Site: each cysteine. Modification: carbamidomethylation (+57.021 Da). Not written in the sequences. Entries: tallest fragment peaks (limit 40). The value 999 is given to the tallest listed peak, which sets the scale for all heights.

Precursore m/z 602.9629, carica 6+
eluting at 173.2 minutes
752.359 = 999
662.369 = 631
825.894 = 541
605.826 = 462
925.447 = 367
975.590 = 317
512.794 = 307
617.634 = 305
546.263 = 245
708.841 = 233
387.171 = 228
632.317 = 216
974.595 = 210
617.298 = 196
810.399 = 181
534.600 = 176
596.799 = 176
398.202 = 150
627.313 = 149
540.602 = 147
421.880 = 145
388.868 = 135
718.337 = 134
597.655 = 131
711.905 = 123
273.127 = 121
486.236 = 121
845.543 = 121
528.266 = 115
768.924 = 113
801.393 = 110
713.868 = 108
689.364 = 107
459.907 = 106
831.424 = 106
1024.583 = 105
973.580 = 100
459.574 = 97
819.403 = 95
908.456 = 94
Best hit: ERSLLHGDFHALSSSPDLFSYIRHWDQNER
Assignment confidence: fairly confident, 90%
Modifications: none | Calculated monoisotopic mass: 3611.7294 Da | Error: +1.2 ppm | Intensity explained: 52% | Cleavages seen: 12 of 29 | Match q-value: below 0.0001 | Protein match: Amino acid transporter heavy chain SLC3A2 (Slc3a2, P10852) | Protein positions: 426-455 | Organism: Mus musculus
Ions assigned: b10+++ (398.20), b11+++ (421.88), b12+++ (459.57), b12+++ M+1 (459.91), b9++ (528.27), y4 (546.26), b10++ (596.80), b17+++ (617.30), b17+++ M+1 (617.63), y9++ (627.31), b11++ (632.32), y10++ (708.84), y11++ (752.36), b15-H2O++ (810.40), b15++ (819.40), y12++ (825.89), b8 (908.46), b17++ (925.45)

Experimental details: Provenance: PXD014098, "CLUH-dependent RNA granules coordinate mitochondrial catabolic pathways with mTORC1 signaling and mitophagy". The biological material was derived from Mus musculus. Recorded for this sample: material: primary hepatocytes; genotype: liver-specific Cluh knockout. For digestion, trypsin was used. The spectra come from Q Exactive, and fragmentation was by HCD.